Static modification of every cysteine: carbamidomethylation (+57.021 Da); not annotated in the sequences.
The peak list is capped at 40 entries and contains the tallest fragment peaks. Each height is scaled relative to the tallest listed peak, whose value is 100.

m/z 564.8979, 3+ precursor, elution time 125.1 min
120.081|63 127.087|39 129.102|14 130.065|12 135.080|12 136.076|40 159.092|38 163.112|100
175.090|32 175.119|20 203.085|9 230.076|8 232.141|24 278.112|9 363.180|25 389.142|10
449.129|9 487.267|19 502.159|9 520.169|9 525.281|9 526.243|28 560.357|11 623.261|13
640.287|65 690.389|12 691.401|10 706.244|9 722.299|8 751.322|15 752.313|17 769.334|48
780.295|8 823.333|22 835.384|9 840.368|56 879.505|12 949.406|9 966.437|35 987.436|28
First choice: AMDSDWFAENYMGR, near certain
PTMs: none; Elemental formula: C73H101N19O24S2; Precursor mass error: +0.6 ppm; Matched intensity: 62%; Bonds covered: 10 of 13; Source protein: Trifunctional enzyme subunit beta, mitochondrial (HADHB, P55084); Location: 392-405; Protein's organism: Homo sapiens; Order not fixed by the main ion series: A1-M2, D3-D5
Peak assignments: y1 = 175.12, y2 = 232.14, y3 = 363.18, y4 = 526.24, y5 = 640.29, y6 = 769.33, y7 = 840.37, y8 = 987.44, b2 = 203.09, b5 = 520.17, b6 = 706.24, y5-NH3 = 623.26, y6-H2O = 751.32, y6-NH3 = 752.31, y7-NH3 = 823.33, b5-H2O = 502.16, a2 = 175.09, internal NY = 278.11, imm F = 120.08, imm Y = 136.08, imm W = 159.09

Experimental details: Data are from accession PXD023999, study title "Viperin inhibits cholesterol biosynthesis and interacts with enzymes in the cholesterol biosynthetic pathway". The biological source of the sample is Homo sapiens. Enzyme used for proteolysis: trypsin. Mass spectrometer Orbitrap Fusion, fragmentation HCD.